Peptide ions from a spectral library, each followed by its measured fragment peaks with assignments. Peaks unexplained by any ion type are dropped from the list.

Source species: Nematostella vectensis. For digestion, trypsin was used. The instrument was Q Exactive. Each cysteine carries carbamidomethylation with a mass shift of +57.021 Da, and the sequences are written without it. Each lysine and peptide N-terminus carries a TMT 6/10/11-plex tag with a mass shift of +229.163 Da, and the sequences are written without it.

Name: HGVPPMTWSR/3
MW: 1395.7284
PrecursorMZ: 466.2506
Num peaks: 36
104.053 33 imm. M
112.087 23 imm. R-NH3
158.092 39 y1-NH3
167.117 38 int(PP-CO)
175.118 129 y1
195.112 30 int(PP)
201.105 132 int(PM-CO)
229.100 86 int(PM)
230.169 149 intact tag
233.095 13 int(MT)
245.124 53 y2-NH3
260.138 36 int(TW-CO)
288.133 36 int(TW)
312.137 28 int(PMT-H2O)
326.152 22 int(PPM)
330.147 70 int(PMT)
339.233 74 a1
367.228 301 b1
396.254 91 a2
424.249 818 b2
427.199 16 int(PPMT)
431.202 33 y3-NH3
448.229 79 y3
495.322 722 a3
516.227 10 int(PMTW)
523.317 838 b3
531.265 23 y4-H2O
532.248 15 y4-NH3
549.276 316 y4
620.370 25 b4
662.305 32 y5-H2O
680.316 283 y5
759.358 119 y6-H2O
777.368 999 y6
856.410 27 y7-H2O
874.421 349 y7
ID confidence: very strong, 99%

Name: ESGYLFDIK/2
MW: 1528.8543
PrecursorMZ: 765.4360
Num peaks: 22
102.055 59 imm. E
120.081 155 imm. F
136.075 224 imm. Y
230.169 999 intact tag
331.216 145 a1
359.211 218 b1
376.274 514 y1
418.247 36 a2
446.243 72 b2
489.358 579 y2
503.266 97 b3
586.336 36 y8^2+
604.385 130 y3
638.334 90 a4
648.311 50 b4-H2O
666.327 171 b4
751.460 85 y4
779.414 90 b5
864.531 34 y5
926.472 44 b6
1041.505 265 b7
1171.641 37 y8
ID confidence: very strong, 99%

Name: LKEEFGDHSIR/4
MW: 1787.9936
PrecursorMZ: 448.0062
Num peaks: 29
102.055 120 imm. E
110.071 999 imm. H
112.087 36 imm. R-NH3
120.081 393 imm. F
158.092 69 y1-NH3
173.128 66 int(SI-CO)
175.118 337 y1
201.123 43 int(SI)
225.098 39 int(HS)
230.169 387 intact tag
247.645 75 y4-H2O^2+
288.202 104 y2
342.674 32 y6^2+
343.254 80 b1
375.234 417 y3
487.307 38 int(KE)
512.292 380 y4
627.320 74 y5
666.330 68 y6-H2O
684.341 80 y6
700.510 96 b2
801.558 84 a3
829.552 197 b3
831.408 80 y7
930.601 169 a4
958.595 423 b4
1105.661 47 b5
1162.684 74 b6
1277.710 547 b7
ID confidence: very strong, 99%

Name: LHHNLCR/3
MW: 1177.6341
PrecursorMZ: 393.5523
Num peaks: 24
110.071 999 imm. H
112.087 30 imm. R-NH3
133.043 36 imm. C(cam)
158.092 29 y1-NH3
175.118 109 y1
230.169 187 intact tag
252.108 37 int(HN)
315.258 111 a1
318.122 59 y2-NH3
335.148 38 y2
343.253 287 b1
431.206 12 y3-NH3
448.232 85 y3
452.317 166 a2
480.312 219 b2
545.248 53 y4-NH3
562.275 230 y4
589.375 49 a3
617.370 29 b3
682.306 29 y5-NH3
699.333 114 y5
703.416 21 a4
731.412 38 b4
836.391 15 y6
ID confidence: very strong, 99%